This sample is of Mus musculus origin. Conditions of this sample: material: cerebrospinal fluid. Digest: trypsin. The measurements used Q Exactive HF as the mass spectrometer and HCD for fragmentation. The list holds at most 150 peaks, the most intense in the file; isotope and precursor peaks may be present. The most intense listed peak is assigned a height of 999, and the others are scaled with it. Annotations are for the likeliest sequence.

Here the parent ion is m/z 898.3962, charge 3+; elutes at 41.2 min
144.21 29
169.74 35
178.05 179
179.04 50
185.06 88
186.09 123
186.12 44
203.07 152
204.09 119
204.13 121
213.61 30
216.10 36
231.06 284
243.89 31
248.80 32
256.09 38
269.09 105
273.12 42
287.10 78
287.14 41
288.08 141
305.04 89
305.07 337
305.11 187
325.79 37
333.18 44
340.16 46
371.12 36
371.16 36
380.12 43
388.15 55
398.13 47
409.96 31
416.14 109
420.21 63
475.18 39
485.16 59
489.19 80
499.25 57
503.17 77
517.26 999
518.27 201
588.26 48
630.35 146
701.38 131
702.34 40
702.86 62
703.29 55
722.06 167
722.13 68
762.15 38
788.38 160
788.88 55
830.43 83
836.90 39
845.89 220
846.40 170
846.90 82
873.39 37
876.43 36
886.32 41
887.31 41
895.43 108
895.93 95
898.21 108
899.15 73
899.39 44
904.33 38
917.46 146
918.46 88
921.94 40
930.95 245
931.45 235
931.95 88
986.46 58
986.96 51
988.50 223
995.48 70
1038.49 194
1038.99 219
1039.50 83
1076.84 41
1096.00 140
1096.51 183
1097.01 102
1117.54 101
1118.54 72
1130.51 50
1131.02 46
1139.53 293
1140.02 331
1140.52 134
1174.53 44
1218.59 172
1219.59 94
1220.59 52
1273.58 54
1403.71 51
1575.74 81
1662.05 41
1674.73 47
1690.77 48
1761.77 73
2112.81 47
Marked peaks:
204.13 y2+
333.18 y3+
420.21 y4+
517.26 y5+
630.35 y6+
701.38 y7+
830.43 y8+
917.46 y9+
988.50 y10+
1117.54 y11+
1218.59 y12+
1403.71 y14+
1575.74 y16+
788.38 y16++
1690.77 y17+
845.89 y17++
895.43 y18++
930.95 y19++
1038.49 y21++
1096.00 y22++
1139.53 y23++
231.06 b2+
288.08 b3+
416.14 b4+
503.17 b5+
904.33 b9+
186.12 y2-H2O+
499.25 y5-H2O+
921.94 y19-H2O++
986.46 y20-NH3++
398.13 b4-H2O+
485.16 b5-H2O+
886.32 b9-H2O+
203.07 a2+
388.15 a4+
475.18 a5+
186.09 int. GQ
216.10 int. QS
273.12 int. GQS
287.14 int. SQA
371.16 int. PSEG
518.27 y5+ isotope
788.88 y16++ isotope
846.40 y17++ isotope
846.90 y17++ 2nd isotope
895.93 y18++ isotope
918.46 y9+ isotope
931.45 y19++ isotope
931.95 y19++ 2nd isotope
986.96 y20-NH3++ isotope
1038.99 y21++ isotope
1039.50 y21++ 2nd isotope
1096.51 y22++ isotope
1097.01 y22++ 2nd isotope
1118.54 y11+ isotope
1140.02 y23++ isotope
1140.52 y23++ 2nd isotope
1219.59 y12+ isotope
1220.59 y12+ 2nd isotope
Candidate peptides: {"DDGQSDSQAVDGDGKTEASEALPSEGK": "firm, 99%"}
PTMs: none
Molecular formula: C106H169N31O51
Explained intensity: 71%
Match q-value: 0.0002
Order not fixed by the main ion series: S7-Q8, G12-D13, G14-K15, G26-K27